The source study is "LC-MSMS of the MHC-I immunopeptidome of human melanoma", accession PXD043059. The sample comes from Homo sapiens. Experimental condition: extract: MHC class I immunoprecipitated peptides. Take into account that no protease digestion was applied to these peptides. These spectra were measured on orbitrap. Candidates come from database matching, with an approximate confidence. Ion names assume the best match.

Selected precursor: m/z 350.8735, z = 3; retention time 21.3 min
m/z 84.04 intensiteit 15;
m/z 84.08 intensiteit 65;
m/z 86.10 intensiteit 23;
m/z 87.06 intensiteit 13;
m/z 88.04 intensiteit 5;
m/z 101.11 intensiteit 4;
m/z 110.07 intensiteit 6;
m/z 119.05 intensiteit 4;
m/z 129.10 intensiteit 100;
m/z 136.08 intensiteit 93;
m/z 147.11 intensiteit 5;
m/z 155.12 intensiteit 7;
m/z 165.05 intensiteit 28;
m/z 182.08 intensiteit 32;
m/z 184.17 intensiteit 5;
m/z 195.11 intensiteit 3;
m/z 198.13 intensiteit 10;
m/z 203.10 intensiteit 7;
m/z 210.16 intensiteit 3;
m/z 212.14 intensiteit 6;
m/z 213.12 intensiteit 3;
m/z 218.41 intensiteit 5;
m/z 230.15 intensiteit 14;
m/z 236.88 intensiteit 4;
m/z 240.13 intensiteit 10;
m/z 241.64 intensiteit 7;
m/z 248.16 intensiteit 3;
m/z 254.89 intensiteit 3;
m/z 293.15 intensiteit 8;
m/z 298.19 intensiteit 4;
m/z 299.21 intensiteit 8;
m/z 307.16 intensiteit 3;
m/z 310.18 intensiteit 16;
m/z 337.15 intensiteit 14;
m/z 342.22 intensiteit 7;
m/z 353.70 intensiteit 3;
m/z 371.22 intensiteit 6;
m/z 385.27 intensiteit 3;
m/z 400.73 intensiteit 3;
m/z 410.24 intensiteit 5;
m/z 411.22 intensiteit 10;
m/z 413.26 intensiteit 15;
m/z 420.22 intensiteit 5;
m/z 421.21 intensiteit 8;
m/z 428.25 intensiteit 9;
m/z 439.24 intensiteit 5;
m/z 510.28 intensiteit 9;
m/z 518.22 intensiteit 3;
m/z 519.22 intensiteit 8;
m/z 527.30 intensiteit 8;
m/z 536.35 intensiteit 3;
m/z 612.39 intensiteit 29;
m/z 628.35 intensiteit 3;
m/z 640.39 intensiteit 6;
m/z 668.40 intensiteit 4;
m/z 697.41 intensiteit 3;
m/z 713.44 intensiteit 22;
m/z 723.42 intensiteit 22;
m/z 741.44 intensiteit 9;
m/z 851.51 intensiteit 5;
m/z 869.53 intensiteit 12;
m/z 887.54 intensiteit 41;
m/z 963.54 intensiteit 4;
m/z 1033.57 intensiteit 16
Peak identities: 84.08 is imm K-NH3; 86.10 is imm L/I; 87.06 is imm N; 101.11 is imm K; 136.08 is imm Y; 182.08 is y1; 198.13 is b4-H2O^2; 293.15 is y2-NH3; 310.18 is y2; 342.22 is b3; 371.22 is b7^2; 385.27 is a4; 410.24 is y7-H2O^2; 411.22 is y3; 413.26 is b4; 439.24 is y8-NH3^2; 510.28 is b5-NH3; 527.30 is b5; 612.39 is a6; 640.39 is b6; 713.44 is a7; 723.42 is b7-H2O; 741.44 is b7; 851.51 is b8-H2O; 869.53 is b8
Call: RGKANLTKY (0.99)
Molecular formula: C46H79N15O13
Calculated monoisotopic mass: 1049.5982 Da
Error: +0.5 ppm
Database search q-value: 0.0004
From protein: DNA polymerase eta (POLH, Q9Y253)
Location: 84-92
Order taken from the database: R1-K3